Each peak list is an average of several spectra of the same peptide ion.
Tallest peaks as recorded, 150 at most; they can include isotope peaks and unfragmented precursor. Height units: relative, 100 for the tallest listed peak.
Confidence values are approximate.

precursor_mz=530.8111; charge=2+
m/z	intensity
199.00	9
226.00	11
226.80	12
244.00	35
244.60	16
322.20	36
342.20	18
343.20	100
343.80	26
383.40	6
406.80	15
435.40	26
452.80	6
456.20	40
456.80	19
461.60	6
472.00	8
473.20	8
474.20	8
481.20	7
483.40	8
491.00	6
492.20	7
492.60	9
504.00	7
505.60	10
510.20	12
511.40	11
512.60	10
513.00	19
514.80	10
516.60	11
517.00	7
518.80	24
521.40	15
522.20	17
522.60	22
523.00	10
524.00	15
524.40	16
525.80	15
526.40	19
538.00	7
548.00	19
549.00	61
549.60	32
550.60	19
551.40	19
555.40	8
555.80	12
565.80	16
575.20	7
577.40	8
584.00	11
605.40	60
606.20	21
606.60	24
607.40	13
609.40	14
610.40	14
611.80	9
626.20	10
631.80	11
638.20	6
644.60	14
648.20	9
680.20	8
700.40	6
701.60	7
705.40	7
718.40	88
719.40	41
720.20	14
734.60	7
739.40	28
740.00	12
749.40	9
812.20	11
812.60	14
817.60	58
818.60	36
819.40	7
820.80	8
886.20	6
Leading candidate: NEVIGLLFR (prob. 99%)
Elemental formula: C49H81N13O13; Monoisotopic mass: 1059.6077 Da; Protein's organism: Danio rerio; Residues whose order the peaks leave open: N1-E2, G5-L6, F8-R9
Annotation: 322.20 is y2 +FR, 435.40 is y3 +L, 605.40 is y5 +GL, 718.40 is y6 +I, 817.60 is y7 +V, 244.00 is b2 +NE, 343.20 is b3 +V, 456.20 is b4 +I, 626.20 is b6 +GL, 739.40 is b7 +L, 700.40 is y6-18, 226.00 is b2-18, 719.40 is y6+i, 818.60 is y7+i

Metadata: The material is from Danio rerio. Fragmentation | CID. Fragments were measured at unit resolution, so match them within 0.5 m/z.